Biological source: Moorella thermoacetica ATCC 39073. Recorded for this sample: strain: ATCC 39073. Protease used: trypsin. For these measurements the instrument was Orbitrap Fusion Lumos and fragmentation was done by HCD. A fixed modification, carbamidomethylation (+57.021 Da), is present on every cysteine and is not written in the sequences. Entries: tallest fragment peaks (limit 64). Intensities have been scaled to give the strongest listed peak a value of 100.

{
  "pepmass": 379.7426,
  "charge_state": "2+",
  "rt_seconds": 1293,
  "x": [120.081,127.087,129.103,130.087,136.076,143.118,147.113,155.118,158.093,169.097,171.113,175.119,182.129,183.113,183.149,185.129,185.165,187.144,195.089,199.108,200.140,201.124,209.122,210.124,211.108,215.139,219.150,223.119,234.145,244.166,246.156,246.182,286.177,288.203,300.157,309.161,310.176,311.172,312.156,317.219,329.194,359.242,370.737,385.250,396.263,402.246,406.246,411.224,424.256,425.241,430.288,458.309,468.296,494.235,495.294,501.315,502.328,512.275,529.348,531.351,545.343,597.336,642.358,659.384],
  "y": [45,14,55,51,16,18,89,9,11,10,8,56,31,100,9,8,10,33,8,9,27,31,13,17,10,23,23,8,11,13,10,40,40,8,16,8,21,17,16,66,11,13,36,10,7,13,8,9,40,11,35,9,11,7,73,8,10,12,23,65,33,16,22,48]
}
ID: QVTLAVK (confidence 0.95)
Modified residues: none; Calculated mass: 757.4698 Da; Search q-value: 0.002; Measured neutral mass: 757.471 Da; Residues the ladder does not order: Q1-V2, T3-L4
Peak identities: 129.103 y1-H2O, 130.087 y1-NH3, 147.113 y1, 200.140 a2, 210.124 b2-H2O, 211.108 b2-NH3, 246.182 y2, 286.177 internal-TLA, 311.172 b3-H2O, 312.156 b3-NH3, 317.219 y3, 370.737 parent-H2O++, 424.256 b4-H2O, 425.241 b4-NH3, 495.294 b5-H2O, 531.351 y5